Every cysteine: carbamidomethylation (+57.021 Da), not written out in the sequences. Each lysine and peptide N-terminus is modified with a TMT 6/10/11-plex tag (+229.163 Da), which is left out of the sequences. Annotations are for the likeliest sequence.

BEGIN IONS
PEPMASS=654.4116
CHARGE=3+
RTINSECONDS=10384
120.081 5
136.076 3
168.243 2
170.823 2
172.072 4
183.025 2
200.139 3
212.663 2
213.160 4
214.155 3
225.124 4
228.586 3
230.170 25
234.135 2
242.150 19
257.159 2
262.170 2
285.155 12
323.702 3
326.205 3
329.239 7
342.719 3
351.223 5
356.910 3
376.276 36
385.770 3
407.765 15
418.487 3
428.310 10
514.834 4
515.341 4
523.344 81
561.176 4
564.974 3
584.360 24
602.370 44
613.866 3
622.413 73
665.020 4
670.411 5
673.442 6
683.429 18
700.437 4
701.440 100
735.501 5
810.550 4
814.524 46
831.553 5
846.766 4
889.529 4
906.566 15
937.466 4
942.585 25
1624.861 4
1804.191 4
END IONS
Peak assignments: 376.276 y1, 523.344 y2, 622.413 y3, 735.501 y4, 906.566 y6, 329.239 b1, 428.310 b2, 515.341 b3, 602.370 b4, 701.440 b5, 814.524 b6, 942.585 b7, 889.529 y6-NH3, 584.360 b4-H2O, 683.429 b5-H2O, 673.442 a5, 172.072 int GN, 213.160 int VL, 214.155 int LQ-CO, 242.150 int LQ, 285.155 int LGN, 120.081 F immonium, 230.170 cleaved tag
What it could be:
1) VVSSVLQLGNIVFK [0.99]
Theoretical neutral mass: 1960.2127 Da; Mass error: +0.1 ppm; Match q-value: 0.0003; Measured neutral mass: 1960.213 Da; Residues whose order the peaks leave open: G9-N10

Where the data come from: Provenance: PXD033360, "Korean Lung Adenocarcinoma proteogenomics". Derived from Homo sapiens. Sample details: material: lung tissue; clinical group: never-smoker lung adenocarcinoma without EGFR or ALK alteration; extract: tryptic peptides, high-pH reversed-phase fraction, global proteome; fraction: 12. Digestion: trypsin. Fragment spectra were generated by HCD and measured on Q Exactive.